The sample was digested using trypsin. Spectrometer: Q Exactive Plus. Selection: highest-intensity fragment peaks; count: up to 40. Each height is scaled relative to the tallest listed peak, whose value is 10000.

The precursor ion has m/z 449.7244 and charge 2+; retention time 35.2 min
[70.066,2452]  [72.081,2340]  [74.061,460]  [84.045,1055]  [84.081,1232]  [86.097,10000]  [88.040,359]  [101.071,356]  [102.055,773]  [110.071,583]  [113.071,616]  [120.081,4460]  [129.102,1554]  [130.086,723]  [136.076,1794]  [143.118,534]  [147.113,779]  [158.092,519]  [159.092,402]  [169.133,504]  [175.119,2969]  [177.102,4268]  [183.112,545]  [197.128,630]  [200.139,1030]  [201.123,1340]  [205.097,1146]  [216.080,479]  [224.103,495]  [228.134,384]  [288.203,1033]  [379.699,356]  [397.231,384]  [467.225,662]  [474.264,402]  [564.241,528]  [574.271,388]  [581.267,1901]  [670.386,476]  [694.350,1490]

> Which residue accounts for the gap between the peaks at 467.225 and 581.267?
Observed difference: 114.042. Matching residue: asparagine (N). Residue mass: 114.043.

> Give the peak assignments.
y1	175.119
y3	467.225
y4	581.267
y5	694.350
b2	205.097
y1-NH3	158.092
y4-NH3	564.241
a2	177.102
internal-LN-CO	200.139
internal-LN	228.134
E-H2O immonium	84.045
L/I immonium	86.097
E immonium	102.055
F immonium	120.081
Y immonium	136.076

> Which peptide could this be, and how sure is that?
* GFLNYER (95%)

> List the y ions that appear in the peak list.
y1, y3, y4 and y5.

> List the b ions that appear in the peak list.
b2.

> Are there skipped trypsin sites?
Zero missed sites.

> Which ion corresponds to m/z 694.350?
m/z 694.350, ion y5, the last 5 residues (LNYER), charge 1+.